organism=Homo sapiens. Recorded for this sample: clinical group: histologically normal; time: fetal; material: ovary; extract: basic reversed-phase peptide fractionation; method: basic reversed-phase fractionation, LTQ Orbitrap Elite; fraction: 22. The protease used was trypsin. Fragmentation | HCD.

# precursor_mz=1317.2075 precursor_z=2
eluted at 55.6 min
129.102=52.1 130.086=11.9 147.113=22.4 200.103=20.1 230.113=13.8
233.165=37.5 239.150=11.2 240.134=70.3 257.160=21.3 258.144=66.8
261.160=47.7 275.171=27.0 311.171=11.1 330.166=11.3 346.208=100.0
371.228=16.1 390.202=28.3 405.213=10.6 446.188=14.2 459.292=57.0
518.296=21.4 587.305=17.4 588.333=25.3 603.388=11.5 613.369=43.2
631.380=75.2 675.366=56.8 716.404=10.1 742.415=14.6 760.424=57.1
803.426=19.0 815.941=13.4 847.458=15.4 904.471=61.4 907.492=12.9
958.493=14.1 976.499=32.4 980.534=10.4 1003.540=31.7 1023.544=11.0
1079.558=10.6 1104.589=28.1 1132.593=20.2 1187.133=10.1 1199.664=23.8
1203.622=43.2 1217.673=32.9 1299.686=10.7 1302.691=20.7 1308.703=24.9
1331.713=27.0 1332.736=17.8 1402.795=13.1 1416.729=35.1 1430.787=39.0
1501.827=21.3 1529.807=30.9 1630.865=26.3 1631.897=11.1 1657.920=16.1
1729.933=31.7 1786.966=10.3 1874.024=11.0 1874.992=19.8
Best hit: LFEKLESEKLNVAEVTQSEIAQK (confidence 99%)
Molecular formula: C116H193N29O40 | Monoisotopic mass: 2632.3960 Da | Error: +1.7 ppm | Intensity explained: 88% | Cleavages seen: 21 of 22 | From protein: Alpha-parvin (PARVA, Q9NVD7) | Neutral mass: 2632.400 Da
Annotation:
mz,ion
129.102,y1-H2O
130.086,y1-NH3
147.113,y1
200.103,int(AQ)
230.113,int(TQ)
233.165,a2
257.160,y2-H2O
258.144,y2-NH3
261.160,b2
275.171,y2
330.166,int(LES)
346.208,y3
371.228,int(EKL)
390.202,b3
405.213,int(FEK)
446.188,int(TQSE)
459.292,y4
518.296,b4
588.333,y5
603.388,a5
613.369,b5-H2O
631.380,b5
675.366,y6
742.415,b6-H2O
760.424,b6
803.426,y7
815.941,b14++
847.458,b7
904.471,y8
907.492,b16-NH3++
958.493,b8-H2O
976.499,b8
1003.540,y9
1023.544,b18++
1079.558,b19-NH3++
1104.589,b9
1132.593,y10
1187.133,y21++
1199.664,b10-H2O
1203.622,y11
1217.673,b10
1302.691,y12
1308.703,p-NH3++
1331.713,b11
1402.795,a12
1416.729,y13
1430.787,b12
1501.827,b13
1529.807,y14
1630.865,b14
1657.920,y15
1729.933,b15
1786.966,y16